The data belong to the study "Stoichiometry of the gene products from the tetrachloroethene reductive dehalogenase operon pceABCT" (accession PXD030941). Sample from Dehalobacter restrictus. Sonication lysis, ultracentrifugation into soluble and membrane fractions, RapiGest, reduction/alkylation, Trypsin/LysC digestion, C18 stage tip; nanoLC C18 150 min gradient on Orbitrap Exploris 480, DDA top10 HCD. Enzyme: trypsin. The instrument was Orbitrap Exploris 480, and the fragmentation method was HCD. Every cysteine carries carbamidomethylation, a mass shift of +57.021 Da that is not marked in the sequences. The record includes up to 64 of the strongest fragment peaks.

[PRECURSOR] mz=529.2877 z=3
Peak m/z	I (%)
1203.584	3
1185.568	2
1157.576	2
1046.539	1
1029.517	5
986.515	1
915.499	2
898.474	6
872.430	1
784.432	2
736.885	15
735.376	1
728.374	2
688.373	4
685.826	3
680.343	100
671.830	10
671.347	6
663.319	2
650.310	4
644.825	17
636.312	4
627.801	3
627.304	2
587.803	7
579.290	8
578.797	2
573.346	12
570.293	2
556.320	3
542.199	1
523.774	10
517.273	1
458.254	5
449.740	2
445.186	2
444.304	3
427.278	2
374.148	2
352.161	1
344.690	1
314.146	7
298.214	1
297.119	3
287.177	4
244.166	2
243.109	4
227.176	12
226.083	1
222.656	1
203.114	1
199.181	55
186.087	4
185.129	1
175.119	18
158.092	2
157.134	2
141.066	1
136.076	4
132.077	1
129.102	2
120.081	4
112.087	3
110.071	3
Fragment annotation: 112.09 R-NH3 immonium, 157.13 internal-IA-CO, 158.09 y1-NH3, 175.12 y1, 185.13 internal-IA, 186.09 internal-AN, 199.18 a2, 222.66 y3++, 227.18 b2, 243.11 internal-NQ, 287.18 y4++, 298.21 b3, 314.15 internal-ANQ, 344.69 y5++, 374.15 internal-NQM, 427.28 y3-NH3, 444.30 y3, 445.19 internal-ANQM, 449.74 y7-NH3++, 458.25 y7++, 523.77 y8++, 556.32 y4-NH3, 573.35 y4, 578.80 y9-H2O++, 579.29 y9-NH3++, 587.80 y9++, 636.31 y10-NH3++, 644.83 y10++, 671.83 y11-NH3++, 680.34 y11++, 688.37 y5, 728.37 y12-NH3++, 736.89 y12++, 784.43 y6-NH3, 898.47 b8, 915.50 y7, 1029.52 y8-NH3, 1046.54 y8, 1157.58 y9-NH3
Possible identities:
#1 LIANQMNIDEIRR - very strong, 99%
Modified residues: none
Chemical formula: C66H116N22O21S
Calculated mass: 1584.8406 Da
Precursor error: +0.4 ppm
Bonds covered: 10 of 12
Organism: Dehalobacter restrictus
Neutral mass: 1584.841 Da
Order not fixed by the main ion series: N7-I8, I11-R12